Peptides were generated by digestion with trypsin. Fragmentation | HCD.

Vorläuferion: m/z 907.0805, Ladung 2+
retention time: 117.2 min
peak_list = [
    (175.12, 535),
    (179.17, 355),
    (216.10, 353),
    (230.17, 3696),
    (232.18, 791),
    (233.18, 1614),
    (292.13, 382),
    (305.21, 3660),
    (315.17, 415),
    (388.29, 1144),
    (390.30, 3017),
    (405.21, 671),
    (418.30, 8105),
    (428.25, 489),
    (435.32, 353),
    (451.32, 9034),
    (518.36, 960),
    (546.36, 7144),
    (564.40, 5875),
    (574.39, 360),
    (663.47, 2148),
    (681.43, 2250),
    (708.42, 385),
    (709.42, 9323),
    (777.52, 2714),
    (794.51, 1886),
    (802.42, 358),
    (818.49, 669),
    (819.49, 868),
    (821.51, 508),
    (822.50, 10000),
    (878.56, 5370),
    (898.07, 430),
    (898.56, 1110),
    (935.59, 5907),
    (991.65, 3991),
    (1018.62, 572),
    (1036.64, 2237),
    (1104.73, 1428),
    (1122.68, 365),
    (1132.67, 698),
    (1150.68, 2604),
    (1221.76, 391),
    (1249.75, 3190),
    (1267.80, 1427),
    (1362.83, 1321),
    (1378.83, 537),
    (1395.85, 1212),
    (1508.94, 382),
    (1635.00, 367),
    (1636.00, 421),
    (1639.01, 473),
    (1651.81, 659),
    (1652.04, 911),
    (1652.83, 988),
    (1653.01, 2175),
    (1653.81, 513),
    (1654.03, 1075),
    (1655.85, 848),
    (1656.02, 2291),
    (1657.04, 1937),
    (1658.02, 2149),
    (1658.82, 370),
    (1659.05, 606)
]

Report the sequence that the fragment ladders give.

Precursor neutral mass is 1812.146 Da (m/z 907.0805, charge state 2+).

Reading from the C-terminal end, the y series starts at water plus a proton (19.018):
y1 451.32: +432.30 = K(+304.21)
y2 564.40: +113.08 = L/I
y3 663.47: +99.07 = V
y4 777.52: +114.05 = N
y5 878.56: +101.04 = T
y6 991.65: +113.09 = L/I
y7 1104.73: +113.08 = L/I
y8 1267.80: +163.07 = Y
y9 1395.85: +128.05 = Q
From: last y ion; to: whole peptide (MH+); difference: 417.30 = L/I with the terminal +304.21

Reading from the N-terminal end, the b series starts at a proton (1.007):
b1 418.30: +417.29 = L/I with the terminal +304.21
b2 546.36: +128.06 = Q
b3 709.42: +163.06 = Y
b4 822.50: +113.08 = L/I
b5 935.59: +113.09 = L/I
b6 1036.64: +101.05 = T
b7 1150.68: +114.04 = N
b8 1249.75: +99.07 = V
b9 1362.83: +113.08 = L/I
Delta mass, final b ion to full peptide (MH+ minus water): 432.31 = K(+304.21)

The peptide assignment is [+304.2071]-LQYIITNVLK[+304.2071], for which the calculated mass is 1812.137 Da. The ladders do not distinguish L from I.

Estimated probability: 0.99
Assigned peaks:
m/z 451.32: y1
m/z 564.40: y2
m/z 663.47: y3
m/z 777.52: y4
m/z 878.56: y5
m/z 991.65: y6
m/z 1104.73: y7
m/z 1267.80: y8
m/z 1395.85: y9
m/z 418.30: b1
m/z 546.36: b2
m/z 709.42: b3
m/z 822.50: b4
m/z 935.59: b5
m/z 1036.64: b6
m/z 1150.68: b7
m/z 1249.75: b8
m/z 1362.83: b9
m/z 1378.83: y9-NH3
m/z 1018.62: b6-H2O
m/z 1132.67: b7-H2O
m/z 390.30: a1
m/z 518.36: a2
m/z 681.43: a3
m/z 794.51: a4
m/z 1122.68: a7
m/z 1221.76: a8
m/z 898.07: prec-H2O^2
m/z 898.56: prec-NH3^2
m/z 216.10: internal TN
m/z 292.13: internal QY
m/z 315.17: internal TNV
m/z 405.21: internal QYI
m/z 428.25: internal ITNV
m/z 305.21: intact tag